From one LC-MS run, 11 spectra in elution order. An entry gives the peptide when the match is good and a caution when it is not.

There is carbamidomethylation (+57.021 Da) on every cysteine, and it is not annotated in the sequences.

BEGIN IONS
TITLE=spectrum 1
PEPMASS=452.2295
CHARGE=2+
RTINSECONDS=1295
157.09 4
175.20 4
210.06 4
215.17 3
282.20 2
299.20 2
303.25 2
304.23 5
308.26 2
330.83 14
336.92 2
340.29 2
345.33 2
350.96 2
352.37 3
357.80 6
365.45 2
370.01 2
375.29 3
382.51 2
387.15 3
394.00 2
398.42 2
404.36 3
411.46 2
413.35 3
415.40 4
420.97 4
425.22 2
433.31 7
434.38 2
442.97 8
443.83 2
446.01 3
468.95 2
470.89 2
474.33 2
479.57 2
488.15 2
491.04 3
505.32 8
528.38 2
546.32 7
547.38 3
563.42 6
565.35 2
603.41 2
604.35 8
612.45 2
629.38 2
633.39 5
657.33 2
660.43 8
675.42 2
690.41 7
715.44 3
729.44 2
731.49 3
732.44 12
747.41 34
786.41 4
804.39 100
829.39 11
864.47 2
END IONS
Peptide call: VGGGSLEER - 50%; VGGGSIEER - 50%
Mass alone cannot separate the I and L versions.
Assigned peaks under the best match: [(175.20, "y1"), (304.23, "y2"), (433.31, "y3"), (434.38, "y3 M+1"), (528.38, "y4-H2O"), (546.32, "y4"), (547.38, "y4 M+1"), (633.39, "y5"), (690.41, "y6"), (747.41, "y7"), (786.41, "y8-H2O"), (804.39, "y8")]

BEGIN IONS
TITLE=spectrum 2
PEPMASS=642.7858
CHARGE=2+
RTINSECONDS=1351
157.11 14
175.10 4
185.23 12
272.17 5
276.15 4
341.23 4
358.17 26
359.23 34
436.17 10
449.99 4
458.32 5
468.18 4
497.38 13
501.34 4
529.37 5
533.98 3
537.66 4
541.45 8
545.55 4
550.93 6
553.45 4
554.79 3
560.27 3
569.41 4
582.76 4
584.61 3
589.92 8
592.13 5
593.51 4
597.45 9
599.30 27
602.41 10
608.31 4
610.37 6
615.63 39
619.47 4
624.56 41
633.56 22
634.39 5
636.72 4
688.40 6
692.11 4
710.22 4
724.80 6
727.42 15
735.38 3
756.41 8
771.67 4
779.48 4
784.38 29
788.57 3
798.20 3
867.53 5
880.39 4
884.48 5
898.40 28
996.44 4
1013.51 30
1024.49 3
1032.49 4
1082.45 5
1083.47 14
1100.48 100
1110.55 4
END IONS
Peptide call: ALSDNGQYCTR - 99%
Molecular formula: C51H81N17O20S
Intensity explained: 51%
Order taken from the database: A1-L2
Assigned peaks: [(157.11, "y1-H2O or a2"), (175.10, "y1"), (185.23, "b2"), (272.17, "b3"), (276.15, "y2"), (359.23, "a4"), (436.17, "y3"), (501.34, "b5"), (550.93, "y9^2"), (599.30, "y4"), (727.42, "y5"), (784.38, "y6"), (880.39, "y7-H2O"), (898.40, "y7"), (996.44, "y8-NH3"), (1013.51, "y8"), (1083.47, "y9-NH3"), (1100.48, "y9"), (1110.55, "b10")]

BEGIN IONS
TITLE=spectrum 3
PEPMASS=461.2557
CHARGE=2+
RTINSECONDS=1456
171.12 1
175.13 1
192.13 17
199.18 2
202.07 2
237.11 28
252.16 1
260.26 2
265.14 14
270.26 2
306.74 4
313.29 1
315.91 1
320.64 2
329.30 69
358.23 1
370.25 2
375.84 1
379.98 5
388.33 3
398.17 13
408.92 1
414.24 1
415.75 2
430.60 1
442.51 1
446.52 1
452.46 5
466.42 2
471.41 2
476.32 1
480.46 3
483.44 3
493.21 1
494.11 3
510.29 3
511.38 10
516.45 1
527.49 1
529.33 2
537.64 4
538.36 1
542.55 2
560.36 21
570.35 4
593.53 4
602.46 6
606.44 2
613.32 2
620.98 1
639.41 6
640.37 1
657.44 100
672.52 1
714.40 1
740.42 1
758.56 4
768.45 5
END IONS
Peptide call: YTPTAQLK - 98%
Molecular formula: C42H68N10O13
Intensity explained: 66%
Order taken from the database: T4-A5, Q6-K8
Assigned peaks: [(237.11, "a2"), (265.14, "b2"), (329.30, "y6^2"), (370.25, "y3-H2O"), (379.98, "y7^2"), (388.33, "y3"), (452.46, "precursor-H2O^2"), (560.36, "y5"), (639.41, "y6-H2O"), (657.44, "y6")]

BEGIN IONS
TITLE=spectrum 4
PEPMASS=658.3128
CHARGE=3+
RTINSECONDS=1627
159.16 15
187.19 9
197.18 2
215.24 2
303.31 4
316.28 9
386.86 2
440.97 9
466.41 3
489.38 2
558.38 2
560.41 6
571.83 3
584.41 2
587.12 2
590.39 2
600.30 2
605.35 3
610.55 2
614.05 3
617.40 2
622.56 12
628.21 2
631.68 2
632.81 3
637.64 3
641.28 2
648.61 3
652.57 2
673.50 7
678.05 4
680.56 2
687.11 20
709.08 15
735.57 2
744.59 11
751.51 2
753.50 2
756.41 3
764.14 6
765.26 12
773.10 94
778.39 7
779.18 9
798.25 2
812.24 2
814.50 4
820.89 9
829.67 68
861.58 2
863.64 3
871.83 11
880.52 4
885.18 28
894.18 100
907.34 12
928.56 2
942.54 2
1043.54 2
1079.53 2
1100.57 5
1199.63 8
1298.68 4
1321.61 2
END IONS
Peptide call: SVEIGDETFDEREYRK - 99%
Molecular formula: C84H129N23O32
Intensity explained: 68%
Order taken from the database: S1-V2, F9-D10, E11-E13, R15-K16
Assigned peaks: [(159.16, "a2"), (187.19, "b2"), (303.31, "y2"), (316.28, "b3"), (440.97, "y6^2"), (466.41, "y3"), (571.83, "y8^2"), (622.56, "y9^2"), (652.57, "precursor-H2O^3"), (678.05, "y10-H2O^2"), (687.11, "y10^2"), (744.59, "y11^2"), (773.10, "y12^2"), (829.67, "y13^2"), (863.64, "y6-NH3"), (880.52, "y6"), (885.18, "y14-H2O^2"), (894.18, "y14^2")]

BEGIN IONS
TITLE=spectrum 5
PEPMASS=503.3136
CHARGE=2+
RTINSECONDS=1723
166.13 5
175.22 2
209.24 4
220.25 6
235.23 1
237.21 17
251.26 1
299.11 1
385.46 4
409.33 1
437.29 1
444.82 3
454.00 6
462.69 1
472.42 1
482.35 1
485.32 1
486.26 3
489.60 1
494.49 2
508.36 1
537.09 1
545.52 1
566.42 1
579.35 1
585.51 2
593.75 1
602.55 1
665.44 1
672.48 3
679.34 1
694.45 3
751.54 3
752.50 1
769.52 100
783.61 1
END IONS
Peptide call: VHPSIIALR - 99%
Molecular formula: C46H80N14O11
Intensity explained: 79%
Order taken from the database: I5-R9
Assigned peaks: [(209.24, "a2"), (220.25, "b2-NH3"), (237.21, "b2"), (385.46, "y7^2"), (444.82, "y8-H2O^2"), (454.00, "y8^2"), (585.51, "y5"), (672.48, "y6"), (751.54, "y7-H2O"), (769.52, "y7")]

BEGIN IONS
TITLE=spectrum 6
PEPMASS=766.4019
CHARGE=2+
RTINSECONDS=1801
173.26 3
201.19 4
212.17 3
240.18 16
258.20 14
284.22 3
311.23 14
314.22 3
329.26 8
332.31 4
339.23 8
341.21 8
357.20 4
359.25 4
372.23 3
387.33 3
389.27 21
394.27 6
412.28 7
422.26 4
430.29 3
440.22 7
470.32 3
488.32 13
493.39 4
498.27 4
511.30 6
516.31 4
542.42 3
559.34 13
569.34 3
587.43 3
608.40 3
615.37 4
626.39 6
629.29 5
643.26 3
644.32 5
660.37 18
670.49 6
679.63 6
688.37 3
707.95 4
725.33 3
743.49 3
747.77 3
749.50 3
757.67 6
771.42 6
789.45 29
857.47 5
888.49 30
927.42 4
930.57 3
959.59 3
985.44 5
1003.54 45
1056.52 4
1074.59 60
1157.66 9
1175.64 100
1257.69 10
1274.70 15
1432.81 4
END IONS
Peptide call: VGTVTADVETAVGNAK - 99%
Molecular formula: C64H110N18O25
Intensity explained: 79%
Order taken from the database: N14-K16
Assigned peaks: [(201.19, "y2-NH3"), (240.18, "b3-H2O"), (258.20, "b3"), (314.22, "y3-H2O"), (329.26, "a4"), (332.31, "y3"), (339.23, "b4-H2O"), (357.20, "b4"), (372.23, "y4-NH3"), (389.27, "y4"), (430.29, "a5"), (440.22, "b5-H2O"), (470.32, "y5-H2O"), (488.32, "y5"), (511.30, "b6-H2O"), (542.42, "y6-NH3"), (559.34, "y6"), (626.39, "b7-H2O"), (644.32, "b7"), (660.37, "y7"), (688.37, "y14^2"), (725.33, "b8-H2O"), (743.49, "b8"), (771.42, "y8-H2O"), (789.45, "y8"), (888.49, "y9"), (985.44, "y10-H2O"), (1003.54, "y10"), (1056.52, "y11-H2O"), (1074.59, "y11"), (1157.66, "y12-H2O"), (1175.64, "y12"), (1257.69, "y13-NH3"), (1274.70, "y13"), (1432.81, "y15")]

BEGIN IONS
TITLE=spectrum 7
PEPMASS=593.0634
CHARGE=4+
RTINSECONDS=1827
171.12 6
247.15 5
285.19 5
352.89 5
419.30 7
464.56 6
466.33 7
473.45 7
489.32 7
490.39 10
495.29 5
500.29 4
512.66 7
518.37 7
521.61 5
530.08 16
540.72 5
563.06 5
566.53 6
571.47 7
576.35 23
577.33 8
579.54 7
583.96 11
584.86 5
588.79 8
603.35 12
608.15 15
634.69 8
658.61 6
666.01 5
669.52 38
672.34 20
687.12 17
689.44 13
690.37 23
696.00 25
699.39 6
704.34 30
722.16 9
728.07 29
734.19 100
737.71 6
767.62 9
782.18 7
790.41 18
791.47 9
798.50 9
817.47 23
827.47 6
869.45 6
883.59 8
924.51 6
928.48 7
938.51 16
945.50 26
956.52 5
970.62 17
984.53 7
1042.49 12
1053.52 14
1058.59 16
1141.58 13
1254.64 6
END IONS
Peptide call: GINALRDEQGTGVLQITHYQR - 99%
Molecular formula: C101H165N33O33
Intensity explained: 45%
Order taken from the database: G1-I2, R6-E8, Y19-R21
Assigned peaks: [(171.12, "b2"), (352.89, "y5^2"), (466.33, "y3"), (473.45, "y7^2"), (530.08, "y8^2"), (579.54, "y9^2"), (603.35, "y4"), (608.15, "y10^2"), (634.69, "y16^3"), (658.61, "y11^2"), (672.34, "y17^3"), (687.12, "y12^2"), (696.00, "y18^3"), (704.34, "y5"), (734.19, "y19^3"), (817.47, "y6"), (869.45, "b8"), (928.48, "y7-NH3"), (945.50, "y7"), (1058.59, "y8")]

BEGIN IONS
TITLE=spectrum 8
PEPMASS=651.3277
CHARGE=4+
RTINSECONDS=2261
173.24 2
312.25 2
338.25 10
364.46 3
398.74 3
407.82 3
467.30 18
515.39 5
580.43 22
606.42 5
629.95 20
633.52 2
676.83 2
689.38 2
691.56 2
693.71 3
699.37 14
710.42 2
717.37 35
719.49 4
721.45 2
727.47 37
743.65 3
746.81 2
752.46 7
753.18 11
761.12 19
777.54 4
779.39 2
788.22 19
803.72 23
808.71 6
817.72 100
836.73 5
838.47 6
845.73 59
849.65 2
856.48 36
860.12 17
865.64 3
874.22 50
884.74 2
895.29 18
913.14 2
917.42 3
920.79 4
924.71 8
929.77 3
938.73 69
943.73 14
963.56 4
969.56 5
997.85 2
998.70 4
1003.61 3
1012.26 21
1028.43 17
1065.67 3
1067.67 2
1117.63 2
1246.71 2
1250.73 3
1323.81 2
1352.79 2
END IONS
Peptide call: RNEDDSPVDAPRPALIEFLEYR - 99%
Molecular formula: C114H176N32O38
Intensity explained: 77%
Order taken from the database: R1-D4, D5-S6, A10-R12, P13-A14, Y21-R22
Assigned peaks: [(338.25, "y2"), (407.82, "b7^2"), (467.30, "y3"), (515.39, "b4"), (580.43, "y4"), (676.83, "b12^2"), (689.38, "a6"), (699.37, "b6-H2O"), (710.42, "y5-NH3"), (717.37, "b6"), (727.47, "y5"), (761.12, "b14^2"), (788.22, "y13^2"), (817.72, "b15^2"), (838.47, "y6-H2O"), (845.73, "y14^2"), (856.48, "y6"), (874.22, "b16^2"), (895.29, "y15^2"), (938.73, "b17^2"), (943.73, "y16^2"), (969.56, "y7"), (1012.26, "b18^2"), (1028.43, "b9"), (1065.67, "y8-NH3"), (1250.73, "y10"), (1352.79, "b12")]

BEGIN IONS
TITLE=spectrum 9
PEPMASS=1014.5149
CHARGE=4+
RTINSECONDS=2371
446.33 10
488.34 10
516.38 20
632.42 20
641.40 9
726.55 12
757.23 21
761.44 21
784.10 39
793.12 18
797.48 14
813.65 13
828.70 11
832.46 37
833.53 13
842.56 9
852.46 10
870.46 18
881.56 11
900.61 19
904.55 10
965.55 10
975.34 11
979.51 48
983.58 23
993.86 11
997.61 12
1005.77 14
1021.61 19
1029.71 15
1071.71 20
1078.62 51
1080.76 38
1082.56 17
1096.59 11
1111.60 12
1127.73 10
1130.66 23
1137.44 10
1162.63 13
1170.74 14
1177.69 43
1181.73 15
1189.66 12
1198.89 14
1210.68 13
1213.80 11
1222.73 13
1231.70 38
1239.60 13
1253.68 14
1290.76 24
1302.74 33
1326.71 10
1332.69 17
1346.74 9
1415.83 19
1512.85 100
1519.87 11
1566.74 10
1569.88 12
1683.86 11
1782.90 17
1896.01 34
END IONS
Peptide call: DLDLNDPSNRIDESVVLPAGTGQETQIVVFAEGETAVR - 90%
Molecular formula: C173H280N48O64
Intensity explained: 45%
Order taken from the database: D1-N5, D6-S8, N9-I11, D12-S14, P18-T21, G22-E24, T25-Q26, G33-E34, T35-R38
Assigned peaks: [(446.33, "y4"), (632.42, "y6"), (761.44, "y7"), (784.10, "b14-H2O^2"), (793.12, "b14^2"), (832.46, "y8"), (833.53, "y8 M+1"), (842.56, "b15^2"), (852.46, "b8-H2O"), (870.46, "b8"), (979.51, "y9"), (1071.71, "y21-H2O^2"), (1078.62, "y10"), (1080.76, "y21^2"), (1111.60, "b21^2"), (1137.44, "y22^2"), (1162.63, "y33^3"), (1177.69, "y11"), (1253.68, "b11"), (1290.76, "y12"), (1519.87, "y14"), (1566.74, "b14-H2O"), (1683.86, "b15"), (1782.90, "b16"), (1896.01, "b17")]

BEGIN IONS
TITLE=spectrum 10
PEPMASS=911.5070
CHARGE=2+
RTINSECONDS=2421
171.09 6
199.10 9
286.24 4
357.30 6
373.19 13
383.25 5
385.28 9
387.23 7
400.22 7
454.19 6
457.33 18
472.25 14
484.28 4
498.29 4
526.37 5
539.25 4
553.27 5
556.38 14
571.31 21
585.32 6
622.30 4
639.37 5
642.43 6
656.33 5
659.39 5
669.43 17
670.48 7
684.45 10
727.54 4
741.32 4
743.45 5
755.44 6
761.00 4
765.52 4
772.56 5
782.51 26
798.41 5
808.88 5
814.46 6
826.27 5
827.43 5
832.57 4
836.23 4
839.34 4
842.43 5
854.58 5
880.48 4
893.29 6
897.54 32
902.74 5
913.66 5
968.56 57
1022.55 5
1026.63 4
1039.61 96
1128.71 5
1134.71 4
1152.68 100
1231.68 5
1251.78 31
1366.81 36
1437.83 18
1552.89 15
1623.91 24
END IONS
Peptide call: VVADADVLAADLLVGGPAR - 99%
Molecular formula: C80H136N22O26
Intensity explained: 74%
Order taken from the database: G16-R19
Assigned peaks: [(171.09, "a2"), (199.10, "b2"), (357.30, "a4"), (383.25, "y4-NH3"), (385.28, "b4"), (400.22, "y4"), (457.33, "y5"), (539.25, "y6-NH3"), (553.27, "b6-H2O"), (556.38, "y6"), (571.31, "b6"), (642.43, "a7"), (669.43, "y7"), (755.44, "a8"), (782.51, "y8"), (854.58, "b9"), (880.48, "y9-NH3"), (897.54, "y9"), (968.56, "y10"), (1039.61, "y11"), (1134.71, "y12-H2O"), (1152.68, "y12"), (1251.78, "y13"), (1366.81, "y14"), (1437.83, "y15"), (1552.89, "y16"), (1623.91, "y17")]

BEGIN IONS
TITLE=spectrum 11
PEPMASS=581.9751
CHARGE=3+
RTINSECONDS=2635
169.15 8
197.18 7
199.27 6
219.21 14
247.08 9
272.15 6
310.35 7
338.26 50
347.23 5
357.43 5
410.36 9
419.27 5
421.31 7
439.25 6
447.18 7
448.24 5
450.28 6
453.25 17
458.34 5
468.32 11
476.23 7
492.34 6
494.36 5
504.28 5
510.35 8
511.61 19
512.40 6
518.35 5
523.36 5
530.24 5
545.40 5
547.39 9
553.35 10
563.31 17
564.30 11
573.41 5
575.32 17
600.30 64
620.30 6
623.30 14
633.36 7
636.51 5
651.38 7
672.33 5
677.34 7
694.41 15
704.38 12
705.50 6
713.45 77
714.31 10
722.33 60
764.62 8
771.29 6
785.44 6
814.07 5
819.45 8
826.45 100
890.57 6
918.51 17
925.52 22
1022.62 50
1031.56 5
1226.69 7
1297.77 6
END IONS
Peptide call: VFAEAGFPVLLFDYR - 99%
Molecular formula: C86H122N18O21
Intensity explained: 68%
Order taken from the database: V1-F2, A3-E4
Assigned peaks: [(219.21, "a2"), (247.08, "b2"), (338.26, "y2"), (410.36, "b8^2"), (419.27, "a4"), (447.18, "b4"), (453.25, "y3"), (511.61, "y8^2"), (518.35, "b5"), (547.39, "a6"), (575.32, "b6"), (600.30, "y4"), (713.45, "y5"), (714.31, "y5 M+1"), (722.33, "b7"), (785.44, "b14^2"), (814.07, "y14-H2O^2"), (819.45, "b8"), (826.45, "y6"), (918.51, "b9"), (925.52, "y7"), (1022.62, "y8"), (1031.56, "b10"), (1226.69, "y10"), (1297.77, "y11")]

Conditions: enzyme=trypsin. The instrument used was Orbitrap Fusion Lumos. Fragment tolerance: 0.5 m/z.